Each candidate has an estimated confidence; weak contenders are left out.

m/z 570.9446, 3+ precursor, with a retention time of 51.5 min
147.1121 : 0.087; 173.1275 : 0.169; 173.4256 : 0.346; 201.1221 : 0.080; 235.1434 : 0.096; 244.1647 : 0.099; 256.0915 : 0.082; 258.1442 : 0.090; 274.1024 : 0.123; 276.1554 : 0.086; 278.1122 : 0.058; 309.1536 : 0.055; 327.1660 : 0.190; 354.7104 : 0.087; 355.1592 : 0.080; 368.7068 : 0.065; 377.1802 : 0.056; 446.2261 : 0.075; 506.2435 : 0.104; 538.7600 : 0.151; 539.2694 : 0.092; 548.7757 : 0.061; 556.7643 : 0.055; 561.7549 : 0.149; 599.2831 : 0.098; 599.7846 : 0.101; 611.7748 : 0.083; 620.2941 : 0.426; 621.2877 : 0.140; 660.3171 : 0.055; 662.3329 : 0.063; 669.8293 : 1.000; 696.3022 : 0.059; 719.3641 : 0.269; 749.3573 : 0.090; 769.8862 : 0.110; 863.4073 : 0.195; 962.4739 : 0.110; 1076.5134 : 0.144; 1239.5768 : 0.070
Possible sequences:
#1 GDTVVYNVNKDTEEK (0.99)
Molecular formula: C72H115N19O29
Precursor mass error: +0.7 ppm
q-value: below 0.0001
Precursor neutral mass: 1709.812 Da
Order not fixed by the main ion series: G1-D2, N7-V8, N9-D11, T12-E13
Fragment ions:
* 147.1121 = y1
* 276.1554 = y2
* 506.2435 = y4
* 863.4073 = y7
* 1076.5134 = y9
* 538.7600 = y9++
* 1239.5768 = y10
* 620.2941 = y10++
* 669.8293 = y11++
* 719.3641 = y12++
* 769.8862 = y13++
* 274.1024 = b3
* 258.1442 = y2-H2O
* 611.7748 = y10-NH3++
* 256.0915 = b3-H2O
* 355.1592 = b4-H2O
* 173.1275 = internal-TV-CO
* 201.1221 = internal-TV
* 278.1122 = internal-YN
* 377.1802 = internal-VYN

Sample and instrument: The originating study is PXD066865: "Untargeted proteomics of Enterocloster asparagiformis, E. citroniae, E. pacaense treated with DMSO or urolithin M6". Study of urolithin metabolism by gut Enterocloster species. Cultures of E. asparagiformis, E. citroniae and E. pacaense were treated with urolithin M6 or DMSO vehicle, and untargeted proteomics was used to find proteins induced by the urolithin, leading to a 10-hydroxy urolithin dehydroxylase operon (uxd). Conditions of this sample: material: cell lysate; treatment: vehicle (DMSO); time: 4 h. For digestion, trypsin was used. Data were collected on Orbitrap Fusion.